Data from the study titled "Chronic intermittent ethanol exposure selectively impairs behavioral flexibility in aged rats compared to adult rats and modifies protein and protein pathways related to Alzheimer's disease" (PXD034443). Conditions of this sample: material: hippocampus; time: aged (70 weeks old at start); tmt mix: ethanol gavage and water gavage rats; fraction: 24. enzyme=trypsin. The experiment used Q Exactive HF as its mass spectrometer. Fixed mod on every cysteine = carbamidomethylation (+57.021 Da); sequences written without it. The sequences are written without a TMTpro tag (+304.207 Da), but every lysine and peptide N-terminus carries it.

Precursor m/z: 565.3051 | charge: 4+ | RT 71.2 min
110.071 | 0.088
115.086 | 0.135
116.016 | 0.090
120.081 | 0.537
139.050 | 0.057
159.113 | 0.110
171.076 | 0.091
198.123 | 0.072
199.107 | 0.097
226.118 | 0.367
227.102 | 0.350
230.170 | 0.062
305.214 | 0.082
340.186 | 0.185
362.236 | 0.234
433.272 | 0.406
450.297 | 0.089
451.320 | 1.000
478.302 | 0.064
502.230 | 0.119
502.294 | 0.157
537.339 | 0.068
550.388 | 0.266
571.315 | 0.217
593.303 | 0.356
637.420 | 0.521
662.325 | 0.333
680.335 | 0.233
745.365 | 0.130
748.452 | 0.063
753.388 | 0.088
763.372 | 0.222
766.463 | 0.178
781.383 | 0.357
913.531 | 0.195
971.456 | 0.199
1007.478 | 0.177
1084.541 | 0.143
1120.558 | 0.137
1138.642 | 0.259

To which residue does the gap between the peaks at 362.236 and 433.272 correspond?
For a gap of 71.036, the match is alanine (A), with residue mass 71.037.

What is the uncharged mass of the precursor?
Taking the proton mass 1.00728 off the m/z and then multiplying by 4 gives 2257.191 Da.

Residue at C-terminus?
Lysine, i.e. K.

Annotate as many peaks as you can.
451.320 y1 +K | 550.388 y2 +V | 637.420 y3 +S | 766.463 y4 +E | 913.531 y5 +F | 1138.642 y7 +PQ | 362.236 b1 +G | 433.272 b2 +A | 593.303 b3 +C | 680.335 b4 +S | 781.383 b5 +T | 1007.478 b7 +PE | 1120.558 b8 +L | 748.452 y4-H2O | 662.325 b4-H2O | 763.372 b5-H2O | 753.388 a5 | 198.123 internal PQ-CO | 199.107 internal TP | 226.118 internal PQ | 227.102 internal PE | 340.186 internal PEL | 502.230 internal PQFE | 120.081 imm. F | 305.214 intact tag

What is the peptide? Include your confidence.
GACSTPELPQFESVK 99%

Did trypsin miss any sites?
The peptide contains none.

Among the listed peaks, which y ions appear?
y1, y2, y3, y4, y5 and y7.

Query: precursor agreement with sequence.
Theoretical m/z 565.3050; mass error +0.1 ppm.

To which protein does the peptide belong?
Band 4.1-like protein 1 (Epb41l1, Q9WTP0), residues 681 to 695.